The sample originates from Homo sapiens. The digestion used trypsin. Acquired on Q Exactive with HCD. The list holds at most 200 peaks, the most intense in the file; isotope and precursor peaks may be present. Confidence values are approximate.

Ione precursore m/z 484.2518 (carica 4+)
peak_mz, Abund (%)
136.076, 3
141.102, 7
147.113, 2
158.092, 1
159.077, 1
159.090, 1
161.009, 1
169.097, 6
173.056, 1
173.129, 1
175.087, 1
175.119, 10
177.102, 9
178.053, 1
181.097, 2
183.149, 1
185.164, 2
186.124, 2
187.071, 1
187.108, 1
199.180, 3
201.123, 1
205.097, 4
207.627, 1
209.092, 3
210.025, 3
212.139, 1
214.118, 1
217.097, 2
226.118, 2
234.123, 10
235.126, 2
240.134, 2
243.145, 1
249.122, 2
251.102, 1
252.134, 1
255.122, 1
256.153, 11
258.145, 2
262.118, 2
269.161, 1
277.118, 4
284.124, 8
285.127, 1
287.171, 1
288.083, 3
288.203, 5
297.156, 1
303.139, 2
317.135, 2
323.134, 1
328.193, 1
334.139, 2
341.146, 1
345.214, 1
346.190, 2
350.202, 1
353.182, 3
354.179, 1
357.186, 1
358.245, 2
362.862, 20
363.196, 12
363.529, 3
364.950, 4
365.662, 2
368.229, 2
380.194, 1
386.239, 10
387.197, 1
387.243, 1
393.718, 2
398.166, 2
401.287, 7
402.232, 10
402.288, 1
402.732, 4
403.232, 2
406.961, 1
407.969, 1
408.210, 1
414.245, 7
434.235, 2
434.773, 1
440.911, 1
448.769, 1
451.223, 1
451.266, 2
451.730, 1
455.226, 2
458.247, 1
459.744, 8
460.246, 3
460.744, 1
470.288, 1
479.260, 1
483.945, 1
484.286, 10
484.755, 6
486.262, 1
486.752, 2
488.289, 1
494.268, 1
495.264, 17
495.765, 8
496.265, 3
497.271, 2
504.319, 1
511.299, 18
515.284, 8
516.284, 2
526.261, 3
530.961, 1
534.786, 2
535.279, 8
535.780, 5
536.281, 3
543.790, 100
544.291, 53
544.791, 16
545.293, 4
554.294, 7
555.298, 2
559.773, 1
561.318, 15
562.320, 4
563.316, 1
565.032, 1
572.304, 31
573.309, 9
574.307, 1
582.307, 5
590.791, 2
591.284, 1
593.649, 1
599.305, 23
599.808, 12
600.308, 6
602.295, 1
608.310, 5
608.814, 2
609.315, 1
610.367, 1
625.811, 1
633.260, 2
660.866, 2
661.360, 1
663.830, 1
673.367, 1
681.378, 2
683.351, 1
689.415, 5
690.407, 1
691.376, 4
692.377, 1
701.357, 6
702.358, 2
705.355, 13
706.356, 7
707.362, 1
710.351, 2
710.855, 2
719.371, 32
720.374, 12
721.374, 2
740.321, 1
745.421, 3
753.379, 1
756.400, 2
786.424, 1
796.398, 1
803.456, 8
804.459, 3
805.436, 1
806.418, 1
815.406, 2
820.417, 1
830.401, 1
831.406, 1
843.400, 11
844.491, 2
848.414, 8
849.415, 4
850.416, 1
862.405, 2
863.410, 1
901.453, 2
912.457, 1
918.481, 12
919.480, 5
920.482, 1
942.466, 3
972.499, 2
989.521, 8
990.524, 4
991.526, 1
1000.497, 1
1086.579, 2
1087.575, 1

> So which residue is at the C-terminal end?
It is arginine (R).

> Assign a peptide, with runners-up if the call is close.
KGTVEGFEPADNKC(cam)LLR
Est. probability: 99%
Alternative assignments: none close

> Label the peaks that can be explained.
175.119 → y1 +R
288.203 → y2 +L
401.287 → y3 +L
561.318 → y4 +C(cam)
689.415 → y5 +K
803.456 → y6 +N
402.232 → y6(2+)
918.481 → y7 +D
459.744 → y7(2+)
989.521 → y8 +A
495.264 → y8(2+)
1086.579 → y9 +P
543.790 → y9(2+)
362.862 → y9(3+)
608.310 → y10(2+) +E
710.351 → y12(2+) +GF
186.124 → b2 +KG
287.171 → b3 +T
386.239 → b4 +V
515.284 → b5 +E
258.145 → b5(2+)
572.304 → b6 +G
719.371 → b7 +F
848.414 → b8 +E
158.092 → y1-NH3
786.424 → y6-NH3
393.718 → y6-NH3(2+)
901.453 → y7-NH3
972.499 → y8-NH3
486.262 → y8-H2O(2+)
486.752 → y8-NH3(2+)
534.786 → y9-H2O(2+)
535.279 → y9-NH3(2+)
599.305 → y10-H2O(2+)
815.406 → y14-H2O(2+)
169.097 → b2-NH3
269.161 → b3-H2O
368.229 → b4-H2O
554.294 → b6-H2O
701.357 → b7-H2O
830.401 → b8-H2O
358.245 → a4
691.376 → a7
820.417 → a8
159.077 → internal GT
173.129 → internal TV-CO
177.102 → internal GF-CO
187.071 → internal EG
201.123 → internal TV
205.097 → internal GF
243.145 → internal NK
249.122 → internal FE-CO
277.118 → internal FE
284.124 → internal PAD
334.139 → internal EGF
398.166 → internal PADN
526.261 → internal PADNK
285.127 → internal PAD M+1
363.196 → y9(3+) M+1
363.529 → y9(3+) M+2
387.243 → b4 M+1
402.288 → y3 M+1
402.732 → y6(2+) M+1
403.232 → y6(2+) M+2
460.246 → y7(2+) M+1
460.744 → y7(2+) M+2
495.765 → y8(2+) M+1
496.265 → y8(2+) M+2
516.284 → b5 M+1
535.780 → y9-NH3(2+) M+1
536.281 → y9-NH3(2+) M+2
544.291 → y9(2+) M+1
544.791 → y9(2+) M+2
545.293 → y9(2+) M+3
555.298 → b6-H2O M+1
562.320 → y4 M+1
573.309 → b6 M+1
574.307 → b6 M+2
599.808 → y10-H2O(2+) M+1
600.308 → y10-H2O(2+) M+2
608.814 → y10(2+) M+1
609.315 → y10(2+) M+2
692.377 → a7 M+1
702.358 → b7-H2O M+1
710.855 → y12(2+) M+1
720.374 → b7 M+1
721.374 → b7 M+2
804.459 → y6 M+1
831.406 → b8-H2O M+1
849.415 → b8 M+1
850.416 → b8 M+2
919.480 → y7 M+1
920.482 → y7 M+2
990.524 → y8 M+1
991.526 → y8 M+2
1087.575 → y9 M+1

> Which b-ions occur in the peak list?
b2, b3, b4, b5, b6, b7 and b8.

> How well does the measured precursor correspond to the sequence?
Referenced to the computed m/z of 484.2505, the error is +2.8 ppm.